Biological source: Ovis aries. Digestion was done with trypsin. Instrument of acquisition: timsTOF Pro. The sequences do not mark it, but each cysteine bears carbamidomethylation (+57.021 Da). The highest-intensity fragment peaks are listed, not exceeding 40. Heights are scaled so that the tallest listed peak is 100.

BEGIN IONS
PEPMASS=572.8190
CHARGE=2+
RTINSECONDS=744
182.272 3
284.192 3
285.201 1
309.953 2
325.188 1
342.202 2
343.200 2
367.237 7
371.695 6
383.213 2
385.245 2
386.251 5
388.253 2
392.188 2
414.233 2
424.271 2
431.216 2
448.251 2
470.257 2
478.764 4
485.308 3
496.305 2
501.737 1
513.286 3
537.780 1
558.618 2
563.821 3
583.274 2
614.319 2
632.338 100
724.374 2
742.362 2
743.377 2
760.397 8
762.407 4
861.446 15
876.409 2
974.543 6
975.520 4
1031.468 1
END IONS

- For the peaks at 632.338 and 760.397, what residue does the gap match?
  Delta = 128.059; match: glutamine (Q) (residue mass 128.059).

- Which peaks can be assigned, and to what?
  448.251 y4, 632.338 y6 +PS, 760.397 y7 +Q, 861.446 y8 +T, 385.245 b4, 614.319 y6-18, 743.377 y7-17, 371.695 y7-18^2, 478.764 y9-18^2, 367.237 b4-18, 563.821 prec-18^2, 325.188 int(LTQ-18), 343.200 int(LTQ)

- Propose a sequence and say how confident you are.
  AVLTQPSSVSR
Chance of being right: 0.99
Next best: none found

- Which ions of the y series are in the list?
  y4, y6, y7 and y8.

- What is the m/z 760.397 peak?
  Ion: y7. m/z: 760.397. Corresponds to the last 7 residues (QPSSVSR), charge 1+.